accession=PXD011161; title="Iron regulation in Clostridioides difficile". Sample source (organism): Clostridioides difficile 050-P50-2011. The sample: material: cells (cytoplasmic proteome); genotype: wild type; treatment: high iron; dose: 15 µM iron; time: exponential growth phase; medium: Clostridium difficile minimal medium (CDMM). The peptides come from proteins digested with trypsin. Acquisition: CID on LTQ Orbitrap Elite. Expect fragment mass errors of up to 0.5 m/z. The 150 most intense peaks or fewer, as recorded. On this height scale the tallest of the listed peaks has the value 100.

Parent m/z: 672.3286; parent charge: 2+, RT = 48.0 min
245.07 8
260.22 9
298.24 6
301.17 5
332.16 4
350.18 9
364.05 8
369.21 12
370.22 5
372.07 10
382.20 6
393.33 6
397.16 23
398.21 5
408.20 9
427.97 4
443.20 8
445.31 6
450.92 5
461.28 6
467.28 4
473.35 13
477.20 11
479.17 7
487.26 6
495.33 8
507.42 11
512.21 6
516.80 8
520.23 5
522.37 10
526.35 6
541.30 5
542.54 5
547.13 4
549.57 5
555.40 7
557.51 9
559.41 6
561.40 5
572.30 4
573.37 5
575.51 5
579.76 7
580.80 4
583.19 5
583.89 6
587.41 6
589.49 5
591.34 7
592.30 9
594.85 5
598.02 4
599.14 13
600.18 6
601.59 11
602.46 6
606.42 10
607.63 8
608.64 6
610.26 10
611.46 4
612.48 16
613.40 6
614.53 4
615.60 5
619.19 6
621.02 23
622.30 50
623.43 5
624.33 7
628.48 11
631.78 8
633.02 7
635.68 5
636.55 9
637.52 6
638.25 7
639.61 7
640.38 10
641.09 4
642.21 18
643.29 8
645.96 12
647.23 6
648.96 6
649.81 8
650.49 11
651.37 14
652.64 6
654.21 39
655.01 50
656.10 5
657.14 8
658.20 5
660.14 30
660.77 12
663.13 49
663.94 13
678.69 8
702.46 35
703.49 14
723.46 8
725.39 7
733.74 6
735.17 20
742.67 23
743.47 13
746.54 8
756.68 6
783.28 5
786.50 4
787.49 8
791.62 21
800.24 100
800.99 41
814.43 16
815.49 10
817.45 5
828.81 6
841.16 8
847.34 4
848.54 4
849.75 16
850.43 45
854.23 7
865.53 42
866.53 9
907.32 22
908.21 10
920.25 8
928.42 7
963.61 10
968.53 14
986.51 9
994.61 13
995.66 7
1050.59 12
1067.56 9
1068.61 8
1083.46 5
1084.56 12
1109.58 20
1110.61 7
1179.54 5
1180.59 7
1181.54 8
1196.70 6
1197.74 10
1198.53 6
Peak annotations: 260.22 -> y2+, 473.35 -> y4+, 702.46 -> y6+, 865.53 -> y7+, 994.61 -> y8+, 1109.58 -> y9+, 1196.70 -> y10+, 350.18 -> b3+, 479.17 -> b4+, 642.21 -> b5+, 1084.56 -> b9+, 332.16 -> b3-H2O+, 461.28 -> b4-H2O+, 624.33 -> b5-H2O+, 725.39 -> b6-H2O+, 1067.56 -> b9-NH3+, 1180.59 -> b10-NH3+, 663.13 -> precursor-H2O++, 643.29 -> b5+ 13C, 703.49 -> y6+ 13C, 866.53 -> y7+ 13C, 995.66 -> y8+ 13C, 1110.61 -> y9+ 13C
Proposed peptide: FSDEYTQNVLK (secure, 99%)
Mods: none
Calculated monoisotopic mass: 1342.6405 Da
Error: +1.6 ppm
From protein: Global transcriptional regulator CodY (codY, A0A031WD25)
Position in protein: 74-84
Observed mass: 1342.643 Da
Order taken from the database: T6-Q7, N8-V9, L10-K11